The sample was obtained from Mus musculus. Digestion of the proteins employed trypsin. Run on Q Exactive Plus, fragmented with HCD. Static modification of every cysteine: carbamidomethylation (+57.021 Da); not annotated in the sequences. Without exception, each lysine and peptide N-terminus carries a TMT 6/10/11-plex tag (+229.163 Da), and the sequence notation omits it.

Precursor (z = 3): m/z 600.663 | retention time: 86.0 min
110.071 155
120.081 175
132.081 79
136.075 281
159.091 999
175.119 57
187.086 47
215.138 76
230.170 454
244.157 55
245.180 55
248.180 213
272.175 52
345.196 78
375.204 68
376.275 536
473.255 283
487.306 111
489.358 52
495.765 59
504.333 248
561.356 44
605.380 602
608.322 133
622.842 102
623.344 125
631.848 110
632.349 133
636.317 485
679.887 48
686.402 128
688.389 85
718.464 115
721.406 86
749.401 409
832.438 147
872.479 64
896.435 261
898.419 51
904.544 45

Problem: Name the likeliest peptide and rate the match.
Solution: DQYLM[+15.9949]WLTQK
Confidence in the match: near certain
Competing matches: none close

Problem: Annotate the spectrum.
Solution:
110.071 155 ?
120.081 175 ?
132.081 79 ?
136.075 281 immonium Y
159.091 999 immonium W
175.119 57 ?
187.086 47 ?
215.138 76 internal LT
230.170 454 whole tag
244.157 55 y2-NH3^2
245.180 55 ?
248.180 213 ?
272.175 52 ?
345.196 78 b1
375.204 68 ?
376.275 536 y1
473.255 283 b2
487.306 111 y2-NH3
489.358 52 ?
495.765 59 ?
504.333 248 y2
561.356 44 ?
605.380 602 y3
608.322 133 a3
622.842 102 ?
623.344 125 ?
631.848 110 ?
632.349 133 ?
636.317 485 b3
679.887 48 ?
686.402 128 ?
688.389 85 ?
718.464 115 y4
721.406 86 a4
749.401 409 b4
832.438 147 b5-CH4SO
872.479 64 ?
896.435 261 b5
898.419 51 ?
904.544 45 y5

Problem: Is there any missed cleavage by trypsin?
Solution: No.